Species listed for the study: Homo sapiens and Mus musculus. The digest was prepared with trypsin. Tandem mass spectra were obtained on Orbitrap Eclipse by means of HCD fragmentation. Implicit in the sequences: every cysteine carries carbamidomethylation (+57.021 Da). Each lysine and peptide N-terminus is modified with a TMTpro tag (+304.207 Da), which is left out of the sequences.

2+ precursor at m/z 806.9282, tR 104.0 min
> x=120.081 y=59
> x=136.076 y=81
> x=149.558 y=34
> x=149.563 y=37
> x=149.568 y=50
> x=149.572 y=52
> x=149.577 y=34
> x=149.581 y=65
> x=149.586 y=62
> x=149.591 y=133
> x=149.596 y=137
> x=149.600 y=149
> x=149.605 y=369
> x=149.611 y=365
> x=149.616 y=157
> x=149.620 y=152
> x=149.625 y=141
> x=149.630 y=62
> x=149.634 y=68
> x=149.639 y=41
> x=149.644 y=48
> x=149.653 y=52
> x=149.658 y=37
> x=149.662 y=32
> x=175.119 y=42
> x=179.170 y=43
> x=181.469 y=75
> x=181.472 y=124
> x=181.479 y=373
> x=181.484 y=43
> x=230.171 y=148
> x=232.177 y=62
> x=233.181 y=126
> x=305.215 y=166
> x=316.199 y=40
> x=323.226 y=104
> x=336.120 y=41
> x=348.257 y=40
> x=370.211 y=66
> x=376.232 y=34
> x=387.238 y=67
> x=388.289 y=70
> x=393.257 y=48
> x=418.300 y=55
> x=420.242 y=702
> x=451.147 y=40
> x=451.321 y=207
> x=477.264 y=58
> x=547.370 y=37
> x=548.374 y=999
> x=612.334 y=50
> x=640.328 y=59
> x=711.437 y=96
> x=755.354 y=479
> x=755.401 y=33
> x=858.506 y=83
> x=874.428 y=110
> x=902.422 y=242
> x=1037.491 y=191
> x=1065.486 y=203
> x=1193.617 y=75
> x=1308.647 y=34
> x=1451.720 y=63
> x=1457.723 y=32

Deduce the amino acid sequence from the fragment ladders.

The precursor appears at m/z 806.9282 with charge 2+; its neutral mass is 1611.842 Da.

y ions, from the C-terminus, starting at water plus a proton (19.018):
y1 451.321: +432.303 = K(+304.21)
y2 548.374: +97.053 = P
y3 711.437: +163.063 = Y
y4 858.506: +147.069 = F
y? 1193.617: +335.111 = an unresolved gap
Delta mass, final y ion to intact peptide (MH+): 419.23 = a mass that would fit D, after taking off the terminal +304.21

b ladder as read from the N-terminus, with a proton (1.007) as the base:
b1 420.242: +419.235 = a mass that would fit D, after taking off the terminal +304.21
b2 477.264: +57.022 = G
b3 640.328: +163.064 = Y
b4 755.354: +115.026 = D
b5 902.422: +147.068 = F
b6 1065.486: +163.064 = Y
Spacing between the final b ion and MH+ minus water: 529.35 = possibly K(+304.21) + P (order not shown)

So far the sequence reads [419.235 Da]GYDFYPK, with masses in place of the unread parts.

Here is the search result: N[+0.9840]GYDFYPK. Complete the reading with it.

- [+304.2071]-N[+0.9840]: calculated 419.234, observed 419.235
The whole peptide comes to 1611.843 Da, against 1611.842 measured.

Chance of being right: 99%
Ion assignments: 451.321 [y1]; 548.374 [y2]; 711.437 [y3]; 858.506 [y4]; 1193.617 [y7]; 420.242 [b1]; 477.264 [b2]; 640.328 [b3]; 755.354 [b4]; 902.422 [b5]; 1065.486 [b6]; 612.334 [a3]; 874.428 [a5]; 1037.491 [a6]; 336.120 [GYD internal]; 120.081 [Imm-F]; 136.076 [Imm-Y]; 305.215 [intact tag]